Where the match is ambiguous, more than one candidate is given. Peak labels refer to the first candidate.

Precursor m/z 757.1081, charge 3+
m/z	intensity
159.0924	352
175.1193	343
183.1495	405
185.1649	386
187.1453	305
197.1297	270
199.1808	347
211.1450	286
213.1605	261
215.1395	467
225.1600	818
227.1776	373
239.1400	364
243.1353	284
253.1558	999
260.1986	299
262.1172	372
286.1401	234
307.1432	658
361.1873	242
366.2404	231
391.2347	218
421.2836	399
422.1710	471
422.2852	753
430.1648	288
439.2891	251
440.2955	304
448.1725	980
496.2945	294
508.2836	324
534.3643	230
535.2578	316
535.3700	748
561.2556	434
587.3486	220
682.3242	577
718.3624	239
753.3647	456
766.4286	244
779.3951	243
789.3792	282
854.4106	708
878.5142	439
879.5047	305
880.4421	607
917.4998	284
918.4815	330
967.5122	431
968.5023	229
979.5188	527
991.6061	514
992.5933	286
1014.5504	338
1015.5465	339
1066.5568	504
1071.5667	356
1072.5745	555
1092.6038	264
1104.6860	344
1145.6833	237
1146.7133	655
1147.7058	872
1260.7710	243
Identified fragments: 854.4106 y7, 307.1432 y2, 682.3242 y5, 991.6061 b10, 1066.5568 y9, 422.1710 y3, 753.3647 y6, 878.5142 b9, 967.5122 y8, 227.1776 b2, 199.1808 a2, 1104.6860 b11, 535.2578 y4
Match: LLNQPALAGLLVVLTAFLDC[Carbamidomethyl]K
Probability correct: 0.99
Mods: carbamidomethylation on C20
Theoretical neutral mass: 2268.2916 Da
Precursor mass error: +4.8 ppm
Intensity explained: 24%
Bond coverage: 12 of 20
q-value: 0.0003
Protein match: 26S proteasome non-ATPase regulatory subunit 2 (A0A8R1WNQ0)
Neutral mass: 2268.302 Da
Order not fixed by the main ion series: N3-G9, C20-K21

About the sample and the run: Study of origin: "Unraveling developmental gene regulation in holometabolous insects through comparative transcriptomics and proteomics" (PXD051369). The sample was obtained from Bombyx mori. Recorded for this sample: material: whole animal; time: pupa, day 3 post-pupation; stage: pupa. Enzyme: trypsin. Instrument and fragmentation method: Orbitrap Exploris 480, HCD.